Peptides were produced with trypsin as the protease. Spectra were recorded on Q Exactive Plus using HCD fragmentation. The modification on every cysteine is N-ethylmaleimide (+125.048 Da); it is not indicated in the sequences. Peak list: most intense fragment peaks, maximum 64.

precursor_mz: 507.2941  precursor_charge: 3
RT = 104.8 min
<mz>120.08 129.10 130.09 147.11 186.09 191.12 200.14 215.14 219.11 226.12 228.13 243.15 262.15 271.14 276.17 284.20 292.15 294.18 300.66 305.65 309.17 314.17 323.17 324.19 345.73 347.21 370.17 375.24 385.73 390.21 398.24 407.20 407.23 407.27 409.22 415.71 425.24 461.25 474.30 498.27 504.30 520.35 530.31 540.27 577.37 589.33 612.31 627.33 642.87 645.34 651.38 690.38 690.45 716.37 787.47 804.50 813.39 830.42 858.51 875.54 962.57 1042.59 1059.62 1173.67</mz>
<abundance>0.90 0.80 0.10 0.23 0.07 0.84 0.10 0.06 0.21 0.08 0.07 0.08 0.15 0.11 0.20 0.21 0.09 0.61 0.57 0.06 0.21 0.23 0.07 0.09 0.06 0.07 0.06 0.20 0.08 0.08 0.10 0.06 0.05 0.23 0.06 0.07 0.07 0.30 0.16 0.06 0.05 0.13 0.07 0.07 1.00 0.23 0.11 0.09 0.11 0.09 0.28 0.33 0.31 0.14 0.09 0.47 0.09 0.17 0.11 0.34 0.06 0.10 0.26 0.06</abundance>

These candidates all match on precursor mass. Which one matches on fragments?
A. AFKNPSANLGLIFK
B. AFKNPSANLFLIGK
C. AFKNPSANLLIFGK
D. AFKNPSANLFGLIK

Choice A, AFKNPSANLGLIFK.

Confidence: 0.99
Explained peaks: y5 577.37; imm. F 120.08; a2 191.12; y1-H2O 129.10; y2 294.18; y7 804.50; y8 875.54; y6 690.45; b4 461.25; y12(2+) 651.38; y10 1059.62; y3 407.27; b6-H2O(2+) 314.17; y1 147.11; b2 219.11; internal-LGL 284.20; y2-H2O 276.17; b8 830.42; b7 716.37; y4 520.35; y12-NH3(2+) 642.87; y8-NH3 858.51; b5-NH3(2+) 271.14; internal-NL-CO 200.14; internal-NLGL 398.24; y10-NH3 1042.59; y1-NH3 130.09; b6 645.34; y7-NH3 787.47; b8-NH3 813.39; b6-H2O 627.33; internal-KN 243.15; internal-FKN 390.21; b6(2+) 323.17; internal-AN 186.09; b8(2+) 415.71; b3 347.21; internal-NL 228.13; y10(2+) 530.31; internal-NPSA 370.17; b8-NH3(2+) 407.20; y11 1173.67; y9 962.57; y6(2+) 345.73